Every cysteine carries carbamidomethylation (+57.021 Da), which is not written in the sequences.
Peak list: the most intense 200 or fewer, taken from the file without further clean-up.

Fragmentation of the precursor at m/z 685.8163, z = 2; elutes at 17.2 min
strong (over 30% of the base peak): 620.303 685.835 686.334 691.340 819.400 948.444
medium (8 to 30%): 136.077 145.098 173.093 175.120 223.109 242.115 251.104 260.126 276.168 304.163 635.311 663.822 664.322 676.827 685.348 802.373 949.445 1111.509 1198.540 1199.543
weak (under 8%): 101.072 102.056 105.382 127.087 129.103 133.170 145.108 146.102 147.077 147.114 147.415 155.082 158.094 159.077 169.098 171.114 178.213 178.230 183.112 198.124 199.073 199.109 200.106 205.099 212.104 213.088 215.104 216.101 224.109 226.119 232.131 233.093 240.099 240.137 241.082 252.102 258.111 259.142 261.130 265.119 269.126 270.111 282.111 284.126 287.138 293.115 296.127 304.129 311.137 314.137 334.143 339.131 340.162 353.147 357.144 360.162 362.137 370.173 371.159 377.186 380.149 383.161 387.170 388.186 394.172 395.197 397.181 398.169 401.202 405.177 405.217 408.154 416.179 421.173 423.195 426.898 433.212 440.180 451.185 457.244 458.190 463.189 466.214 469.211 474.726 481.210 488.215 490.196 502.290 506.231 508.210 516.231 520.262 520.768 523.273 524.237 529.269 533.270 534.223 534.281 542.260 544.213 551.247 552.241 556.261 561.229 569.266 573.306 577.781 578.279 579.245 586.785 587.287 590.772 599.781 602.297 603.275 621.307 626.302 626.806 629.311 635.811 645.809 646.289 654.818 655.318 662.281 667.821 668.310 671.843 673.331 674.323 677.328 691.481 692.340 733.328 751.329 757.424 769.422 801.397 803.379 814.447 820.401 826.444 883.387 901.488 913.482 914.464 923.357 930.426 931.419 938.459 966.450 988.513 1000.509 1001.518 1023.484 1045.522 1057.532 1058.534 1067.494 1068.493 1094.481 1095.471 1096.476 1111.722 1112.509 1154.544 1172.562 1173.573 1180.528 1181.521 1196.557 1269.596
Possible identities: {"TASYEQASQETR": "confident"}
Molecular formula: C55H87N17O24
Error: +5.1 ppm
Cleavages seen: 9 of 11
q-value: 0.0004
Measured neutral mass: 1369.618 Da
Peptide ends: one end was not made by the enzyme
Order not fixed by the main ion series: T1-A2, Q9-E10
Marked peaks:
| m/z | ion |
|---|---|
| 175.120 | y1+ |
| 276.168 | y2+ |
| 533.270 | y4+ |
| 620.303 | y5+ |
| 691.340 | y6+ |
| 819.400 | y7+ |
| 948.444 | y8+ |
| 474.726 | y8++ |
| 1111.509 | y9+ |
| 556.261 | y9++ |
| 1198.540 | y10+ |
| 599.781 | y10++ |
| 173.093 | b2+ |
| 260.126 | b3+ |
| 423.195 | b4+ |
| 751.329 | b7+ |
| 1095.471 | b10+ |
| 158.094 | y1-NH3+ |
| 259.142 | y2-NH3+ |
| 388.186 | y3-NH3+ |
| 602.297 | y5-H2O+ |
| 603.275 | y5-NH3+ |
| 673.331 | y6-H2O+ |
| 801.397 | y7-H2O+ |
| 802.373 | y7-NH3+ |
| 401.202 | y7-H2O++ |
| 930.426 | y8-H2O+ |
| 466.214 | y8-NH3++ |
| 1094.481 | y9-NH3+ |
| 1180.528 | y10-H2O+ |
| 590.772 | y10-H2O++ |
| 155.082 | b2-H2O+ |
| 242.115 | b3-H2O+ |
| 405.177 | b4-H2O+ |
| 534.223 | b5-H2O+ |
| 662.281 | b6-H2O+ |
| 733.328 | b7-H2O+ |
| 145.098 | a2+ |
| 232.131 | a3+ |
| 395.197 | a4+ |
| 159.077 | internal-AS |
| 200.106 | internal-QA |
| 216.101 | internal-SQ |
| 223.109 | internal-SY-CO |
| 233.093 | internal-SY-H2O |
| 240.099 | internal-EQ-H2O |
| 251.104 | internal-SY |
| 258.111 | internal-EQ |
| 265.119 | internal-YE-CO |
| 269.126 | internal-QAS-H2O |
| 287.138 | internal-QAS |
| 293.115 | internal-YE |
| 362.137 | internal-SYE-H2O |
| 380.149 | internal-SYE |
| 416.179 | internal-EQAS |
| 421.173 | internal-YEQ |
| 451.185 | internal-ASYE |
| 508.210 | internal-SYEQ |
| 101.072 | imm(Q) |
| 102.056 | imm(E) |
| 136.077 | imm(Y) |
| 146.102 | a2+ isotope |
| 224.109 | internal-SY-CO isotope |
| 261.130 | b3+ isotope |
| 534.281 | y4+ isotope |
| 621.307 | y5+ isotope |
| 674.323 | y6-H2O+ isotope |
| 692.340 | y6+ isotope |
| 803.379 | y7-NH3+ isotope |
| 820.401 | y7+ isotope |
| 931.419 | y8-H2O+ isotope |
| 949.445 | y8+ isotope |
| 1096.476 | b10+ isotope |
| 1112.509 | y9+ isotope |
| 1181.521 | y10-H2O+ isotope |
| 1199.543 | y10+ isotope |

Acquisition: Synthetic tryptic peptide pools, 1 h LC gradient, Orbitrap Fusion Lumos, DDA with HCD, ion trap CID, ETD fragmentation methods. Recorded for this sample: run type: standard; material: synthetic tryptic peptide pool. Fragmented using HCD. Origin: chemical peptide synthesis.